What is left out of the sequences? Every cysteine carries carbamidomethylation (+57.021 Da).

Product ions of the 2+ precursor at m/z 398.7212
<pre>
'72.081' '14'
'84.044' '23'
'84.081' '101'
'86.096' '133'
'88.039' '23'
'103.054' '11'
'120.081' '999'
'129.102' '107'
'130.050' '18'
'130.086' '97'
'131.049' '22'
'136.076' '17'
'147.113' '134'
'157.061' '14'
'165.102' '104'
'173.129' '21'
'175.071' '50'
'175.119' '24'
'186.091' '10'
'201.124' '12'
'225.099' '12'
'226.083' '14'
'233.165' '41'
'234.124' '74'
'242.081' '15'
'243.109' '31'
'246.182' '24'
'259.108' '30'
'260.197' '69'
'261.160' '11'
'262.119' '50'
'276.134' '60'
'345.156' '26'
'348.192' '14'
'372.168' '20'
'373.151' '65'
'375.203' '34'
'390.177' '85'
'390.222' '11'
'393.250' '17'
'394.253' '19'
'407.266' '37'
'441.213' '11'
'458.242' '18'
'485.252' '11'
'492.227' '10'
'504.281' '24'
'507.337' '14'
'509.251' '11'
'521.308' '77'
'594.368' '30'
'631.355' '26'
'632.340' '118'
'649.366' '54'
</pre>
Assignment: FIFANGK, probability 80%
Fragment ions: imm F (120.081); y1 (147.113); imm L/I (86.096); y6-NH3 (632.340); y1-H2O (129.102); imm K-NH3 (84.081); y1-NH3 (130.086); internal FANG (390.177); y6 (649.366); a2 (233.165); internal ANG (243.109); b2 (261.160); b3-H2O (390.222)

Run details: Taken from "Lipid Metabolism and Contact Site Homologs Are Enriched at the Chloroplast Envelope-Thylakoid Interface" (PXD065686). The sample under study is from Lathyrus oleraceus. The proteins were cleaved with trypsin. Mass spectrometer: Orbitrap Eclipse.